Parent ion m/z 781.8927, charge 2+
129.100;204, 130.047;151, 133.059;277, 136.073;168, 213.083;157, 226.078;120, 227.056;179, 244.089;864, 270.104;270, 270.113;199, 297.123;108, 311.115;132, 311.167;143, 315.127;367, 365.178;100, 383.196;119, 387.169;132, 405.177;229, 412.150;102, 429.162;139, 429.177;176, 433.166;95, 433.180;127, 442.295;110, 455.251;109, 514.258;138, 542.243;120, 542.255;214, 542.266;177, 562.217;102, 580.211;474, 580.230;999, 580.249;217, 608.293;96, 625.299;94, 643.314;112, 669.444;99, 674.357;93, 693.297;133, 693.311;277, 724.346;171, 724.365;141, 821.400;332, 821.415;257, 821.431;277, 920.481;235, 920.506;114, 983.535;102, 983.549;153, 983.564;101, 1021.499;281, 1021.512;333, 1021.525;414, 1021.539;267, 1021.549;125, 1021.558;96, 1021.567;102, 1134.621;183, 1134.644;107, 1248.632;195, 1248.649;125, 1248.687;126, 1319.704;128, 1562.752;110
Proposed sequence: DQANLTVKLPDGYE
Confidence in the match: 0.99
Competing matches: none found
Modified residues: none
Chemical formula: C68H107N17O25
Precursor error: +5.4 ppm
Matched intensity: 51%
Cleavages seen: 10 of 13
Taxon: Homo sapiens
Precursor neutral mass: 1561.771 Da
Order taken from the database: P10-G12, Y13-E14
Explained peaks: 580.230: y5 | 244.089: b2 | 1021.525: y9 | 315.127: b3 | 821.400: y7 | 693.311: y6 | 920.481: y8 | 542.255: b5 | 270.113: int. PDG | 1134.621: y10 | 429.177: b4 | 136.073: immonium Y | 213.083: int. PD | 983.549: b9 | 130.047: y1-H2O | 724.365: y13²⁺ | 514.258: a5 | 311.115: y2 | 1319.704: y12 | 1248.649: y11 | 226.078: b2-H2O | 383.196: int. LPDG | 643.314: b6 | 297.123: b3-H2O | 412.150: b4-NH3 | 562.217: y5-H2O | 433.166: int. PDGY | 625.299: b6-H2O

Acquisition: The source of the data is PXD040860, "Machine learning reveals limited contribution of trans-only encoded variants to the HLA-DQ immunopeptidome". The sample was obtained from Homo sapiens. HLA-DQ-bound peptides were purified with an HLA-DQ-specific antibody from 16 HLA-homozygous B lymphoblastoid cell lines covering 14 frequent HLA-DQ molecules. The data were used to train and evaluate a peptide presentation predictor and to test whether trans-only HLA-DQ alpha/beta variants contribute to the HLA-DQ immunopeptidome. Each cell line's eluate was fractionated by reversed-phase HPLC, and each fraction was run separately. Sample conditions: run type: fraction series; strain: IHW09060; material: HLA-homozygous B lymphoblastoid cells; medium: RPMI with 15% fetal bovine serum and sodium pyruvate; extract: HLA-DQ-bound peptides (SPVL3 antibody affinity eluate); fraction: RP-HPLC fraction 21. The peptides were measured without protease digestion. Data acquired on TripleTOF 5600.